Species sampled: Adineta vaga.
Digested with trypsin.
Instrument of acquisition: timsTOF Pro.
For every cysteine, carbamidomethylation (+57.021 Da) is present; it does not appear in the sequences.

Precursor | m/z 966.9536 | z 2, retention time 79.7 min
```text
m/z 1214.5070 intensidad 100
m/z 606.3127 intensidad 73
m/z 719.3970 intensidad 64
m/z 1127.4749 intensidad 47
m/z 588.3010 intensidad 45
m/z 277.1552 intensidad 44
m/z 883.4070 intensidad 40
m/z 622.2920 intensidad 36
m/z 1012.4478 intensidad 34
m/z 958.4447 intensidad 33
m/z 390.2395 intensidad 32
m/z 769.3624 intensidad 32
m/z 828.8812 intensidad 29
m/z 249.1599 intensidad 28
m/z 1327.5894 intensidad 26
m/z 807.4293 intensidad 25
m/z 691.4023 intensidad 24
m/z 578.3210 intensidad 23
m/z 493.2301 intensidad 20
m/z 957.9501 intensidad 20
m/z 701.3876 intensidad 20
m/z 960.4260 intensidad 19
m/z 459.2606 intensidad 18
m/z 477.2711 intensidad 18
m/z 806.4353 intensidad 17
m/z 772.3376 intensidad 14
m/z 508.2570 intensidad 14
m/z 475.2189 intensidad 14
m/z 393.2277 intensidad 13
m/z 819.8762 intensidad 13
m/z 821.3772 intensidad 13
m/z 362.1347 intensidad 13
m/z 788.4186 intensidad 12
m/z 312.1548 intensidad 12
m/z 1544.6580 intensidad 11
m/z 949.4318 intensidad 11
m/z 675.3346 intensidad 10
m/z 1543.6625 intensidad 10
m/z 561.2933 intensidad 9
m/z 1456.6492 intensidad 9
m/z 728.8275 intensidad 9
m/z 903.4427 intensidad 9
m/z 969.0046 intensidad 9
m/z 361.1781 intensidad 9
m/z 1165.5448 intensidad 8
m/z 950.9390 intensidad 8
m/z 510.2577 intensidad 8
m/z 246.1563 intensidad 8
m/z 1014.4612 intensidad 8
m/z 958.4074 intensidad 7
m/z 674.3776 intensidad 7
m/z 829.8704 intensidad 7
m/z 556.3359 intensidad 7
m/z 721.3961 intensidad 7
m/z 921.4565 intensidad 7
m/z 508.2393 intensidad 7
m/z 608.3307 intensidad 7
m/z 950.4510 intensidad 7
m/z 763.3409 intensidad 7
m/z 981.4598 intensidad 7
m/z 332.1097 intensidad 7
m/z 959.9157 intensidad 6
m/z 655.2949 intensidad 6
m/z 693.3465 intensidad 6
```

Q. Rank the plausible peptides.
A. YLLSELSDENFNDFAR (confident)

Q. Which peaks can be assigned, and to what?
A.
246.16  y2+
393.23  y3+
508.26  y4+
622.29  y5+
769.36  y6+
883.41  y7+
1012.45  y8+
1127.47  y9+
1214.51  y10+
1327.59  y11+
728.83  y12++
1543.66  y13+
772.34  y13++
828.88  y14++
277.16  b2+
390.24  b3+
477.27  b4+
606.31  b5+
719.40  b6+
806.44  b7+
921.46  b8+
655.29  y11-H2O++
819.88  y14-H2O++
459.26  b4-H2O+
588.30  b5-H2O+
701.39  b6-H2O+
788.42  b7-H2O+
903.44  b8-H2O+
249.16  a2+
578.32  a5+
691.40  a6+
957.95  precursor-H2O++
958.44  precursor-NH3++
332.11  SDE internal
1544.66  y13+ iso1

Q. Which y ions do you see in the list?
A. y2, y3, y4, y5, y6, y7, y8, y9, y10, y11, y12, y13 and y14.

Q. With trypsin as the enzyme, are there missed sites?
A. Missed cleavages: none.

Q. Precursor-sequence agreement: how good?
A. Using the theoretical m/z of 966.9523, one obtains an error of +1.3 ppm.